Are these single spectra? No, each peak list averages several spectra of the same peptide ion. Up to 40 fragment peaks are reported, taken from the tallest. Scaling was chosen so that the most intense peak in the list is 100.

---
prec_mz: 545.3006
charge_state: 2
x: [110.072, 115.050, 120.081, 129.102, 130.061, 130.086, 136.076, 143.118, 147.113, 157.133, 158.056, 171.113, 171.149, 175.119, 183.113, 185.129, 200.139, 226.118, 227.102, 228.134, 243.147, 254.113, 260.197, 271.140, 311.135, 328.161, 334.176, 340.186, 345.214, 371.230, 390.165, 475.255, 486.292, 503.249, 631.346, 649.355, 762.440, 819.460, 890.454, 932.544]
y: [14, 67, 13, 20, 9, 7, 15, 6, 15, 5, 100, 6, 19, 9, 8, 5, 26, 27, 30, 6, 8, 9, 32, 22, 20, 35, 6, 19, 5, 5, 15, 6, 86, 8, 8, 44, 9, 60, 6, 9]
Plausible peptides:
1. [Carbamyl]-NIGIYPEIK (high, 99%)
Modifications: carbamylation on the N-terminus
Elemental formula: C50H80N12O15
Share of listed intensity explained: 74%
From protein: Glycerophosphodiester phosphodiesterase, periplasmic (glpQ, P09394)
Protein's organism: Escherichia coli
Order not fixed by the main ion series: P6-E7
Assignments:
- 147.113: y1
- 260.197: y2
- 486.292: y4
- 649.355: y5
- 762.440: y6
- 819.460: y7
- 932.544: y8
- 158.056: b1
- 271.140: b2
- 328.161: b3
- 129.102: y1-18
- 130.086: y1-17
- 371.230: y3-18
- 631.346: y5-18
- 254.113: b2-17
- 311.135: b3-17
- 130.061: a1
- 243.147: a2
- 143.118: internal IG-28
- 171.113: internal IG
- 227.102: internal PE
- 334.176: internal GIY
- 340.186: internal PEI
- 390.165: internal YPE
- 503.249: internal IYPE
- 136.076: imm(Y)

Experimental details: Organism: Escherichia coli. Ion dissociation was performed by HCD.